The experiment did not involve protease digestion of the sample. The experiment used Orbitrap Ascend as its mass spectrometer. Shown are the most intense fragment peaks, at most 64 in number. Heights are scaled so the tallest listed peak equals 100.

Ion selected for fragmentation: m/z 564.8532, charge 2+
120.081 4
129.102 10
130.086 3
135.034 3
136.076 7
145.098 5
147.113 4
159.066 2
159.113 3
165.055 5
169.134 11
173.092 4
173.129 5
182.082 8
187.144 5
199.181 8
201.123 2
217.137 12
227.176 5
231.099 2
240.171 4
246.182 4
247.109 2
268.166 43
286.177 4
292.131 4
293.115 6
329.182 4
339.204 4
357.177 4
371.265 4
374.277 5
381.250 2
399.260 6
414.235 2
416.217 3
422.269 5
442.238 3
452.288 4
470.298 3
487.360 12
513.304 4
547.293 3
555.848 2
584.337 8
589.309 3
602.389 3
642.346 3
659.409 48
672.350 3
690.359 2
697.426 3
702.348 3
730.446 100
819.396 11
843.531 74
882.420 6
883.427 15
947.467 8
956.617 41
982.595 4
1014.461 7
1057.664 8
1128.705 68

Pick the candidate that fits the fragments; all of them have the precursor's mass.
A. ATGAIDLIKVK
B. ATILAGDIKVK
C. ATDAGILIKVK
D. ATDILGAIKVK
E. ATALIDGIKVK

Answer: B
Count of matched b and y ions: 10 for A, 17 for B, 9 for C, 9 for D and 11 for E.

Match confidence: 0.99
Fragment ions:
| m/z | ion |
|---|---|
| 129.102 | y1-18 |
| 130.086 | y1-17 |
| 145.098 | a2 |
| 147.113 | y1 |
| 173.092 | b2 |
| 199.181 | internal IL-28 |
| 227.176 | internal IL |
| 246.182 | y2 |
| 268.166 | b3-18 |
| 286.177 | b3 |
| 357.177 | internal LAGD |
| 371.265 | a4 |
| 374.277 | y3 |
| 381.250 | b4-18 |
| 399.260 | b4 |
| 414.235 | internal GDIK |
| 422.269 | y8(2+) |
| 452.288 | b5-18 |
| 470.298 | b5 |
| 487.360 | y4 |
| 555.848 | prec-18(2+) |
| 602.389 | y5 |
| 642.346 | b7 |
| 659.409 | y6 |
| 730.446 | y7 |
| 843.531 | y8 |
| 956.617 | y9 |
| 982.595 | b10 |
| 1057.664 | y10 |
| 1128.705 | prec |